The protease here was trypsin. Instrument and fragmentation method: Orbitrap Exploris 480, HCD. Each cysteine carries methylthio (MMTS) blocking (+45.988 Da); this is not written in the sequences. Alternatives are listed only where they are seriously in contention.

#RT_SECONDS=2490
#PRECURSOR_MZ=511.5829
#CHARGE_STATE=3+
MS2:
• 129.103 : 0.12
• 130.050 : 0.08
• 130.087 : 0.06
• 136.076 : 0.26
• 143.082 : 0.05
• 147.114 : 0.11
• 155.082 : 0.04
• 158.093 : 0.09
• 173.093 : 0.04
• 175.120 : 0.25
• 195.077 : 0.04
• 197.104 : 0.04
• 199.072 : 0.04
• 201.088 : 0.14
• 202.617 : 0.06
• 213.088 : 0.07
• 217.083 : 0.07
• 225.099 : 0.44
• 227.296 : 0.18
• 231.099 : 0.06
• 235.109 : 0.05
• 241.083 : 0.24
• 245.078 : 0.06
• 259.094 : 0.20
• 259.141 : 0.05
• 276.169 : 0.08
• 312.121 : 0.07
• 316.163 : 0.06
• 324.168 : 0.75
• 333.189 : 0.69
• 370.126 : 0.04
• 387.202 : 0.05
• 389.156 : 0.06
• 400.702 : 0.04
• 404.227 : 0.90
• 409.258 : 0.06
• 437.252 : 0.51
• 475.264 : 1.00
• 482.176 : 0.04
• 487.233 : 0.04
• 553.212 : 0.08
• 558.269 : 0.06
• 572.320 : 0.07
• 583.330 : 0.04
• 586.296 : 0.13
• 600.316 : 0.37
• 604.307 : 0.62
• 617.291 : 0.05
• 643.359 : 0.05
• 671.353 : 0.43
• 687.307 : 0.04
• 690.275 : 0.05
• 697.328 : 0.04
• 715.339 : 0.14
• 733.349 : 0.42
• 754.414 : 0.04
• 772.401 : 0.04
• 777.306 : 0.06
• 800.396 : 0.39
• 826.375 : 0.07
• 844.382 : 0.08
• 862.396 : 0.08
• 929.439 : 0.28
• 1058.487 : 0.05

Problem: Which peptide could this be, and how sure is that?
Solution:
- SHVIYAEEEAAGTR - 99%

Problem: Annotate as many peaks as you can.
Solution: 136.076 imm. Y; 143.082 internal AA; 158.093 y1-NH3; 173.093 internal AE-CO; 175.120 y1; 197.104 a2; 201.088 internal AE; 202.617 y4++; 225.099 b2; 231.099 internal EE-CO; 235.109 internal YA; 241.083 internal EE-H2O; 259.094 internal EE; 259.141 y2-NH3; 276.169 y2; 316.163 y3-NH3; 324.168 b3; 333.189 y3; 387.202 y4-NH3; 400.702 b7++; 404.227 y4; 409.258 a4; 437.252 b4; 475.264 y5; 572.320 a5; 586.296 y6-H2O; 600.316 b5; 604.307 y6; 643.359 a6; 671.353 b6; 715.339 y7-H2O; 733.349 y7; 772.401 a7; 800.396 b7; 844.382 y8-H2O; 862.396 y8; 929.439 b8; 1058.487 b9

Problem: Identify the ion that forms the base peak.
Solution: m/z 475.264 corresponds to y5, i.e. the last 5 residues (AAGTR), charge 1+.

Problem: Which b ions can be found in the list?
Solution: b2, b3, b4, b5, b6, b7, b8 and b9.